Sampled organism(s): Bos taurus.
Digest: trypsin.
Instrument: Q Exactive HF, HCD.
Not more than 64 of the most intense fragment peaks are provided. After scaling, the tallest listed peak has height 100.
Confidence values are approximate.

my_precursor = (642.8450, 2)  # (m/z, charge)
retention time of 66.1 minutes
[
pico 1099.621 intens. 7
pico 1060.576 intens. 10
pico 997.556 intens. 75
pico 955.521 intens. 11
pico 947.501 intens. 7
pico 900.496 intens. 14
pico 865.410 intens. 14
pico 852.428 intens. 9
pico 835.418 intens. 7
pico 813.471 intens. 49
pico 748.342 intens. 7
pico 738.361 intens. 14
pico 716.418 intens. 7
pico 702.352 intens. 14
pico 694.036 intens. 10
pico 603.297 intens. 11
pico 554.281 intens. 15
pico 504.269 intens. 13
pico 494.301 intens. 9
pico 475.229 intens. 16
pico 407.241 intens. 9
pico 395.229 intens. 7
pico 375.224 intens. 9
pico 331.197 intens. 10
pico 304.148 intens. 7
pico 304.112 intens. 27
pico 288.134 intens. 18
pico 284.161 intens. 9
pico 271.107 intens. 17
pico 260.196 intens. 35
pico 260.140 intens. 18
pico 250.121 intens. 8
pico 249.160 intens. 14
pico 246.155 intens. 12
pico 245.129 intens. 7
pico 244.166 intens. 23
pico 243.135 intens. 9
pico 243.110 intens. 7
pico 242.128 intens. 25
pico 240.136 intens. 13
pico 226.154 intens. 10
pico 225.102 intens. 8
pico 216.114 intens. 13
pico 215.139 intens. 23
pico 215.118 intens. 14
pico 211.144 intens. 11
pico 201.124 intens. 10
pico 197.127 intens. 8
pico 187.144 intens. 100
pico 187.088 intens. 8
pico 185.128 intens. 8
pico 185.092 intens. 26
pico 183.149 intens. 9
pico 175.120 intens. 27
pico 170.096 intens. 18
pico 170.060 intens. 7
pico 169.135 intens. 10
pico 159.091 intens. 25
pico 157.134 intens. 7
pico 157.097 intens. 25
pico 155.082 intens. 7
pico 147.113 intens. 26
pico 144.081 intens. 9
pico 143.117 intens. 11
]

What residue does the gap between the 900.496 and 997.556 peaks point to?
The distance between the peaks is 97.060, which fits the residue mass of proline (P), 97.053.

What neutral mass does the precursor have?
The calculation (m/z − 1.00728) × 2 returns 1283.675 Da.

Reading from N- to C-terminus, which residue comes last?
Residue: lysine (K).

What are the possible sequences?
WTPSPLVEDLK [almost certain]

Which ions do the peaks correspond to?
997.556: y9 | 813.471: y7 | 260.196: y2 | 147.113: y1 | 159.091: immonium W | 288.134: b2 | 260.140: a2 | 554.281: internal PLVED | 900.496: y8 | 504.269: y4 | 407.241: y7++ | 375.224: y3 | 716.418: y6 | 395.229: internal PSPL